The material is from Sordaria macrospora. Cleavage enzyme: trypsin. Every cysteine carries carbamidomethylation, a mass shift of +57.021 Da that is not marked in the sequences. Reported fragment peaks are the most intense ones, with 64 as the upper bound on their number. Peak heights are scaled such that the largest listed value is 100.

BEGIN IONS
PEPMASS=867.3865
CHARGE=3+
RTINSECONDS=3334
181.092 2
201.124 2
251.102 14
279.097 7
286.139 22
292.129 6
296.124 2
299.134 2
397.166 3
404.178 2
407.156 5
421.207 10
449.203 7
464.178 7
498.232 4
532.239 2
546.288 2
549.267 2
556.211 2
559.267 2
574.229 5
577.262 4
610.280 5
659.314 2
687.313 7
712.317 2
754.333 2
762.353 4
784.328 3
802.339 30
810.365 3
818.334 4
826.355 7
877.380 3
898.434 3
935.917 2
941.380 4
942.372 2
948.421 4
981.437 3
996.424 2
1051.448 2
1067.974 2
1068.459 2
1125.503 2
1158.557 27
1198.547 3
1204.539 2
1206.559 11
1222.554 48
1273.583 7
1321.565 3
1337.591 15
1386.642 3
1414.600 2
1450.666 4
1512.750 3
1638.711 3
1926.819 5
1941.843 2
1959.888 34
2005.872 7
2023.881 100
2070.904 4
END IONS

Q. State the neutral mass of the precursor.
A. Subtract 1.00728 from the m/z and multiply the result by 3: 2599.138 Da.

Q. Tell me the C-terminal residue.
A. R, that is, arginine.

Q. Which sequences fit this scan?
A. GIDYQPGGSSGMIDPLADTDM(ox)CKR
Confidence: 0.99

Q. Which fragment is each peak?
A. 251.102 int. DY-28 | 279.097 int. DY | 286.139 b3 | 292.129 int. YQ | 299.134 int. PGGS | 407.156 int. DYQ | 421.207 a4 | 449.203 b4 | 549.267 a5 | 577.262 b5 | 610.280 y4 | 762.353 y6-64 | 826.355 y6 | 877.380 y7-64 | 941.380 y7 | 948.421 y8-64 | 1125.503 y9 | 1158.557 y10-64 | 1204.539 y10-18 | 1222.554 y10 | 1273.583 y11-64 | 1337.591 y11 | 1450.666 y12 | 1926.819 y18 | 1959.888 y19-64 | 2005.872 y19-18 | 2023.881 y19

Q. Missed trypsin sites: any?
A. Count: 1. Location: after K23.

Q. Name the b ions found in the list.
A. b3, b4 and b5.

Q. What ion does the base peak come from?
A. The ion y19 gives the peak at m/z 2023.881; it corresponds to the last 19 residues (PGGSSGMIDPLADTDMCKR), charge 1+.

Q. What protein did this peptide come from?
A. 1,3-beta-glucanosyltransferase (SMACR_03229, A0A8S8ZY83), residues 56 to 79.